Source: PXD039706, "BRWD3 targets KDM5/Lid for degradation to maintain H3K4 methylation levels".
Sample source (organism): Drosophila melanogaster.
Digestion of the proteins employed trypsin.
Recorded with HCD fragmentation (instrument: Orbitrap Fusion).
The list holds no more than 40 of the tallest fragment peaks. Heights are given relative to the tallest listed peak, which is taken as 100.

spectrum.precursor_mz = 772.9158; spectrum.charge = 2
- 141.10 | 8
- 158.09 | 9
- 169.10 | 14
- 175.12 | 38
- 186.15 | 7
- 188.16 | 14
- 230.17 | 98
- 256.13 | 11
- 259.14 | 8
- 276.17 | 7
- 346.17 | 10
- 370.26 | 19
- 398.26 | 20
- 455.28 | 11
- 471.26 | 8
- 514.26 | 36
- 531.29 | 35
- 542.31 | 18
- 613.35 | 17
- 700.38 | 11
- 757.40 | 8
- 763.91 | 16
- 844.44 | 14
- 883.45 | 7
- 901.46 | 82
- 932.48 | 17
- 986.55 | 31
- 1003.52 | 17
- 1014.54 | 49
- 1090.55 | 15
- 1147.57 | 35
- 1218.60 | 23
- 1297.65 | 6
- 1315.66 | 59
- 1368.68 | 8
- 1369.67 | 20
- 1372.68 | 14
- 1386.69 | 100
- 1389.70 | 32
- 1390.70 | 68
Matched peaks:
y1+ 175.12
y2+ 276.17
y5+ 531.29
y10+ 932.48
y11+ 1003.52
y12+ 1090.55
y13+ 1147.57
y14+ 1218.60
b2+ 398.26
b3+ 455.28
b4+ 542.31
b5+ 613.35
b6+ 700.38
b7+ 757.40
b8+ 844.44
b9+ 901.46
b10+ 1014.54
y1-NH3+ 158.09
y2-NH3+ 259.14
y3-NH3+ 346.17
y5-NH3+ 514.26
b9-H2O+ 883.45
a2+ 370.26
a10+ 986.55
precursor-H2O++ 763.91
internal PA-CO 141.10
internal PA 169.10
internal PAS 256.13
intact tag 230.17
Suggested sequence: [+229.1629]-PAGSASGSGIPASTR [very strong, 99%]
Calculated mass: 1543.8157 Da; Bonds covered: 12 of 14; Measured neutral mass: 1543.817 Da